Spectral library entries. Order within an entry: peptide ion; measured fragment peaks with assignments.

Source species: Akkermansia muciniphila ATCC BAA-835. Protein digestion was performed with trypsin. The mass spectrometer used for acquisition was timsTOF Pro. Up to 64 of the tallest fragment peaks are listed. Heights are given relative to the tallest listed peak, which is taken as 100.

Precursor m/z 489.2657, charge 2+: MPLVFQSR
(211.144, 2) internal-PL
(218.138, 4)
(223.070, 2)
(247.145, 2) internal-VF
(269.144, 1) y4++
(273.130, 1)
(276.135, 2) internal-FQ
(294.186, 2)
(308.198, 2)
(310.206, 2)
(310.217, 6)
(311.171, 1)
(342.186, 16) b3+
(360.231, 1)
(375.198, 1)
(390.209, 7) y3+
(392.173, 1)
(393.248, 1)
(393.260, 1)
(413.260, 2) a4+
(413.804, 1)
(417.248, 2)
(421.239, 1)
(431.072, 2)
(433.249, 2)
(439.555, 2)
(440.783, 2)
(441.250, 3) b4+
(446.260, 1)
(454.715, 1)
(465.263, 3)
(481.238, 2)
(507.266, 1)
(520.251, 3) y4-NH3+
(537.237, 3)
(537.277, 69) y4+
(540.293, 1)
(550.333, 1)
(560.302, 2)
(568.292, 1)
(585.339, 1) internal-PLVFQ
(586.370, 3)
(597.288, 1)
(618.337, 1) y5-H2O+
(633.328, 1)
(636.306, 2)
(636.344, 79) y5+
(638.326, 2)
(643.372, 2)
(654.374, 1)
(715.223, 1)
(731.412, 1) y6-H2O+
(733.406, 2)
(749.393, 2)
(749.429, 65) y6+
(759.409, 3)
(817.281, 2)
(829.451, 2) y7-NH3+
(846.428, 1)
(846.481, 100) y7+
(860.454, 1)
(879.466, 1)
(908.462, 1)
(929.524, 7)
ID confidence: 99%